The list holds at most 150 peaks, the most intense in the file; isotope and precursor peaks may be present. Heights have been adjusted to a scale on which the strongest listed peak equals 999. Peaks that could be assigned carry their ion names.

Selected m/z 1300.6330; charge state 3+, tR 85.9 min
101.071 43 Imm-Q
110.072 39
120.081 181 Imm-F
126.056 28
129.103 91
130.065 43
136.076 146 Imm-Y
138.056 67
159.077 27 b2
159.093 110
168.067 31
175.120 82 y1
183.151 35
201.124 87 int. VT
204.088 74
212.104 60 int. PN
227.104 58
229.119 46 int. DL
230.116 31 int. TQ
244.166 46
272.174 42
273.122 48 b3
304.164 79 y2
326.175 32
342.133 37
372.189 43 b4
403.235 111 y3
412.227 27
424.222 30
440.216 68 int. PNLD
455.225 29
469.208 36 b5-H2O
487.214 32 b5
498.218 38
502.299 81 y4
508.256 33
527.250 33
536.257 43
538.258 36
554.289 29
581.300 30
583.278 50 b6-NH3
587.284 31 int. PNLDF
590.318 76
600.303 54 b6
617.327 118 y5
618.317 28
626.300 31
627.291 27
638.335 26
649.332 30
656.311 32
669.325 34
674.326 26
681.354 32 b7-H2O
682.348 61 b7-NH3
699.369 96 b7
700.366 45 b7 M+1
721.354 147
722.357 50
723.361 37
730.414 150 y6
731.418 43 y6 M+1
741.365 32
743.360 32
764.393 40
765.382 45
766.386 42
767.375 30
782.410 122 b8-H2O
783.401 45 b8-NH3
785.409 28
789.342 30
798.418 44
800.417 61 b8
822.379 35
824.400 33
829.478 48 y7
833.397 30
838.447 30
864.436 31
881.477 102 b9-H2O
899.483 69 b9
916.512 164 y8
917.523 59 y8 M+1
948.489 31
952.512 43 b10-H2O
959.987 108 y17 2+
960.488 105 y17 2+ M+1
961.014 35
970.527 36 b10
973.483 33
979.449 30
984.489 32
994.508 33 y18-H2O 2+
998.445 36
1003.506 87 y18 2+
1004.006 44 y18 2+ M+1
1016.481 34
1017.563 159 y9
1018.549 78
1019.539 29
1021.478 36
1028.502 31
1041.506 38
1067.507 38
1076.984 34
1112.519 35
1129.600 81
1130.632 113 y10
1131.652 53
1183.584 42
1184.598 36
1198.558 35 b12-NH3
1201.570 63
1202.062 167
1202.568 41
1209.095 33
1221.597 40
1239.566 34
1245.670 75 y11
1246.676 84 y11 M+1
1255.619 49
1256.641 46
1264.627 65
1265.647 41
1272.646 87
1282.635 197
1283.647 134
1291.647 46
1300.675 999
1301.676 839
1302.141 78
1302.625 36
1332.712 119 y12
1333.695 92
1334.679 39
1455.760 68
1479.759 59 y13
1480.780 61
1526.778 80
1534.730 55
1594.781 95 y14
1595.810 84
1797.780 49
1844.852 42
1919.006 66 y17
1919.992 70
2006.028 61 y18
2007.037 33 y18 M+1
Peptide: TGNVDLVTVAMNMYTQGVSPNLDFSDLTSVLDVVER (0.90)
Modifications: none | Monoisotopic mass: 3898.8969 Da | Error: -5.0 ppm | Share of listed intensity explained: 38% | From protein: 2-isopropylmalate synthase (LEU4, P06208) | Position in protein: 309-344 | Organism: Saccharomyces cerevisiae | Measured neutral mass: 3898.877 Da

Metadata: Sample species: Saccharomyces cerevisiae. Conditions of this sample: material: mitochondria; method: Orbitrap Exploris 480, DDA positive mode. Cleavage enzyme: trypsin.